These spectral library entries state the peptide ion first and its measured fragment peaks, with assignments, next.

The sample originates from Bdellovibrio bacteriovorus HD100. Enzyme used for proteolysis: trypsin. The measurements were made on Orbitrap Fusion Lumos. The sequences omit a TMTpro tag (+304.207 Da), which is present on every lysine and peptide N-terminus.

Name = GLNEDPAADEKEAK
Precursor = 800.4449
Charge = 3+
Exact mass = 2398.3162
m/z           Relative %    ion
-----------------------------------------
833.43        100           b5
783.95        79            y9++
1119.59       51
1121.60       48
606.87        25            y5++
451.32        17            y1
230.17        16
1411.78       15
522.36        15            y2
1187.58       15            b9
1405.76       14
1566.89       13            y9
651.40        12            y3
1085.58       12
718.40        12            b4
1409.77       11
2077.05       11
794.77        11            precursor-NH3+++
2085.07       11
305.21        10            whole tag
226.82        9
542.35        9             y4++
475.32        9             b2
2089.08       9
233.18        9
939.49        9             b12++
874.97        8             b11++
362.24        8             b1
589.36        8             b3
664.39        7             y6++
1048.06       7
1084.08       7
1001.52       6             b7
699.91        6             y7++
963.00        6             y12++
783.45        6
794.44        6             precursor-H2O+++
975.00        5             b13++
1072.56       5             b8
832.43        5
Estimated confidence: very strong, 99%

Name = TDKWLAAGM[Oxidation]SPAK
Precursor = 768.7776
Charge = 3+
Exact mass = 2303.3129
m/z           Relative %    ion
-----------------------------------------
226.83        100
1381.84       72
1380.84       53
747.44        51            precursor-CH4SO+++
619.41        45            y3
451.32        38            y1
226.81        32
662.40        32            b6++
626.88        31            b5++
1042.10       28
706.44        27            y4
230.17        26
697.92        26            b7++
1040.10       26
570.34        24            b4++
1379.84       20
726.43        16            b8++
556.34        15
846.50        15            y6-CH4SO
1075.10       15
917.53        14            y7-CH4SO
305.21        14            whole tag
745.49        14
986.57        14
736.45        13
1057.65       10
2340.96       10
521.29        9             b2
522.35        9             y2
548.34        9
613.38        9
1913.08       8
677.28        8
615.47        8
477.30        8             b3++
242.94        7
Estimated confidence: very strong, 99%

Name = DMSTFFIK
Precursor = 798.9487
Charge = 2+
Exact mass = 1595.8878
m/z           Relative %    ion
-----------------------------------------
451.32        100           y1
1439.76       94
1435.76       90
1033.50       81            b6
897.50        60
1441.77       59
886.43        56            b5
420.24        50            b1
226.82        47
1146.58       46            b7
700.40        45
564.40        44            y2
711.47        40            y3
739.36        35            b4
685.42        32
230.17        30
553.33        29
305.21        25            whole tag
672.40        25
1005.50       25            a6
406.26        25
912.48        24
638.31        22            b3
551.28        21            b2
858.43        21            a5
858.54        21            y4
233.18        18
1177.66       18            y7
868.42        18            b5-H2O
1292.68       18
789.94        17            precursor-H2O++
959.58        17            y5
1044.57       16
538.35        14
1046.62       13            y6
1367.73       11
1191.64       10
721.35        9             b4-H2O
1421.75       9
711.37        9
Estimated confidence: very strong, 99%